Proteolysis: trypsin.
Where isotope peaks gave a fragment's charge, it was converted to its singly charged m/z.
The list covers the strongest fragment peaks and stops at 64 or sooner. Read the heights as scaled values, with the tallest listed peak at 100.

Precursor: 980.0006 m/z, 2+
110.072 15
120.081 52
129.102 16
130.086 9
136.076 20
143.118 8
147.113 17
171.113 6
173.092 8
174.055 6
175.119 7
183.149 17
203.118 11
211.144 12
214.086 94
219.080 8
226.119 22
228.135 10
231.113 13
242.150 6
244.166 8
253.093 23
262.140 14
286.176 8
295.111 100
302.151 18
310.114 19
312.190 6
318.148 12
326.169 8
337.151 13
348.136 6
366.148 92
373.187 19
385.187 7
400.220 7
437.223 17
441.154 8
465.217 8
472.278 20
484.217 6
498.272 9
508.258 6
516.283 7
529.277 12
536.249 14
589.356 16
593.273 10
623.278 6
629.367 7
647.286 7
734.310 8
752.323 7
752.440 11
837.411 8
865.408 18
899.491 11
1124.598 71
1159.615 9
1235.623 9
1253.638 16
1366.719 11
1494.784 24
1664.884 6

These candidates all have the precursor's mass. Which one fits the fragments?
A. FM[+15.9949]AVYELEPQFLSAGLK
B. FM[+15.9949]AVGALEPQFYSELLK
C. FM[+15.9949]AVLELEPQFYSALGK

(B)
The b and y ion matches total 6 for A, 12 for B and 6 for C.

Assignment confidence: very strong
Identified fragments: y1 147.11 | y5 589.36 | y7 899.49 | y9 1124.60 | y10 1253.64 | y11 1366.72 | y13 1494.78 | y15 1664.88 | b2 295.11 | b3 366.15 | b4 465.22 | b6 593.27 | y1-H2O 129.10 | y1-NH3 130.09 | y10-H2O 1235.62 | b2-CH4SO 231.11 | b3-CH4SO 302.15 | b3-H2O 348.14 | b6-CH4SO 529.28 | a4 437.22 | int(AV-CO) 143.12 | int(AV) 171.11 | int(M[+15.9949]A) 219.08 | int(PQ) 226.12 | int(AVG) 228.14 | int(GAL) 242.15 | int(M[+15.9949]AV) 318.15 | int(PQF) 373.19 | int(PQFY) 536.25 | int(PQFYS) 623.28 | int(PQFYSE) 752.32 | imm F 120.08 | imm Y 136.08